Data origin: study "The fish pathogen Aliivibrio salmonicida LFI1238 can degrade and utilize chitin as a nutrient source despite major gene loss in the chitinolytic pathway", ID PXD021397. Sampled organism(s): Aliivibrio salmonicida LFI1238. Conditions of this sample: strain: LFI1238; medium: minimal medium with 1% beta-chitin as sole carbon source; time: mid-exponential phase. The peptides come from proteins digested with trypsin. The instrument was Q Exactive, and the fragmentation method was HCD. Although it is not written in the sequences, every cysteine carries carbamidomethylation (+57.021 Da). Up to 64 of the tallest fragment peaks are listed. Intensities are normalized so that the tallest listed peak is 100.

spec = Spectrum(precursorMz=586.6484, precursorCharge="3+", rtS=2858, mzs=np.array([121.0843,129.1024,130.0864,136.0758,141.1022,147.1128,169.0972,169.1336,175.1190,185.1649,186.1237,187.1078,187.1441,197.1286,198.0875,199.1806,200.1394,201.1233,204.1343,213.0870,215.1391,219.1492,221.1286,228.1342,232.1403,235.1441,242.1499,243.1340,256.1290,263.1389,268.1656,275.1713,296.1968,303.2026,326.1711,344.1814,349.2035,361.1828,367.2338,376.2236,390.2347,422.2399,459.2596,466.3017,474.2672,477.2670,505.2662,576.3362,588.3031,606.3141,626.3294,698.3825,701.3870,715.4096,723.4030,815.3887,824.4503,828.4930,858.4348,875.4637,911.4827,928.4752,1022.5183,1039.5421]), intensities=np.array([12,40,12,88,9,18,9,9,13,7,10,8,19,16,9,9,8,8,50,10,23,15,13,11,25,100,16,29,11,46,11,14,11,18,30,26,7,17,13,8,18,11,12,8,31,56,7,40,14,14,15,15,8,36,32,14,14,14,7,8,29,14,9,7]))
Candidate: YVLETIQSTFVSSVGK [high]
Formula: C80H128N18O26 | Explained intensity: 66% | Backbone bonds with an ion: 14 of 15 | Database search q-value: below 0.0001 | Protein's organism: Aliivibrio salmonicida | Residues whose order the peaks leave open: Y1-V2
Ion assignments: y1-H2O at 129.10; y1-NH3 at 130.09; imm Y at 136.08; y1 at 147.11; y2-H2O at 186.12; y2-NH3 at 187.11; internal TI-CO at 187.14; internal TI-H2O at 197.13; y2 at 204.13; internal TI at 215.14; a2 at 235.14; internal IQ at 242.15; internal LE at 243.13; b2 at 263.14; y3 at 303.20; internal LET-H2O at 326.17; internal LET at 344.18; b3 at 376.22; y4 at 390.23; y5-H2O at 459.26; y5 at 477.27; b4 at 505.27; y6 at 576.34; b5-H2O at 588.30; b5 at 606.31; b6-H2O at 701.39; y7 at 723.40; y8 at 824.45; y9 at 911.48; y10-NH3 at 1022.52; y10 at 1039.54